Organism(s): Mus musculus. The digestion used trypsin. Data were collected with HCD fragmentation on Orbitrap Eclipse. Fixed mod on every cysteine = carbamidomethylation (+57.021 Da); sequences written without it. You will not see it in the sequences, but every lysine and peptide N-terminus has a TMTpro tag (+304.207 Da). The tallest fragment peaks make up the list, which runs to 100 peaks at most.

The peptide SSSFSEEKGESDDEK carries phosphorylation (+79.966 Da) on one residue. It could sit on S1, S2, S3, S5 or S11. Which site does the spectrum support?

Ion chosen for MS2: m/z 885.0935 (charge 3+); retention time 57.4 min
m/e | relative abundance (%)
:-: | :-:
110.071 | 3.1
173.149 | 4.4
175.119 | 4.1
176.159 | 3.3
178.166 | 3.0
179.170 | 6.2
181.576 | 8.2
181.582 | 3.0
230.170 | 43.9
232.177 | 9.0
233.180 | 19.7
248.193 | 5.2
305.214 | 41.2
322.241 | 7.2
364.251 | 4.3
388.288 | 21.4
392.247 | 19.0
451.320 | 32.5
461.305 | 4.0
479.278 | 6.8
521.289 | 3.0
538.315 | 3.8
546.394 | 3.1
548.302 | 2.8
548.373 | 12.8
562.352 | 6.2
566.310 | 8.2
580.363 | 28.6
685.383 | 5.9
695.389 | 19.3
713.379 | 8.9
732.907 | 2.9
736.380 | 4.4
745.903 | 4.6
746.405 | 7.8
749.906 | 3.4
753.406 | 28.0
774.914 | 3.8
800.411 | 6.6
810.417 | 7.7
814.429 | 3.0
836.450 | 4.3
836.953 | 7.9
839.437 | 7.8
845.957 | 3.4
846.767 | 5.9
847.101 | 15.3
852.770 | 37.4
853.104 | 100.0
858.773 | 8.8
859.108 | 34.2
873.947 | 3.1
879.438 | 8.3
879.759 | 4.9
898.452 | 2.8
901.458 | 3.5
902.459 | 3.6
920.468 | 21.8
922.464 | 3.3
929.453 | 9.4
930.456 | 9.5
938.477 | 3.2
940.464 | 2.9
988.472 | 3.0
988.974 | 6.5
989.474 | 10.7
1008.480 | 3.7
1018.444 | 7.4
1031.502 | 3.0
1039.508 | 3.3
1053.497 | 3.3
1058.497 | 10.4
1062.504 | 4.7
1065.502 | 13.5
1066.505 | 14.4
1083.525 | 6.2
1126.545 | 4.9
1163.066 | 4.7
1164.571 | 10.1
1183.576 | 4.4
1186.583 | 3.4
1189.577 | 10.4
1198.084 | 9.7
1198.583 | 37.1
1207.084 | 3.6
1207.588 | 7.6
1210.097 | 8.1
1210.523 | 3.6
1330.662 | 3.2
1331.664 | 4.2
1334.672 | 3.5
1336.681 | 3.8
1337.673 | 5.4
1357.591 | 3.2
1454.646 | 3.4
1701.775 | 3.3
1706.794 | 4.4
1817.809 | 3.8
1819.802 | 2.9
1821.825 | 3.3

Supporting ion data: b5 at 800.411, b6 at 929.453 and b7 at 1058.497. Fit: S11, not S5. Placement on S11 fits b4 at 713.379, b6 at 929.453 and b7 at 1058.497; placement on S3 does not. b4 at 713.379, b6 at 929.453 and b7 at 1058.497 will fit S11 but will not fit S2. SSSFSEEKGES[Phospho]DDEK, with S11 as the site.

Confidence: secure
Fragment matches:
451.320  y1
580.363  y2
695.389  y3
810.417  y4
392.247  b1
479.278  b2
566.310  b3
713.379  b4
800.411  b5
929.453  b6
1058.497  b7
745.903  b8^2+
562.352  y2-18
879.438  y5-98
1008.480  y6-98
1065.502  y7-98
548.302  b3-18
988.472  b13-98^2+
364.251  a1
538.315  a3
685.383  a4
901.458  a6
305.214  whole tag
746.405  b8^2+ iso1
902.459  a6 iso1
930.456  b6 iso1
988.974  b13-98^2+ iso1
989.474  b13-98^2+ iso2
1066.505  y7-98 iso1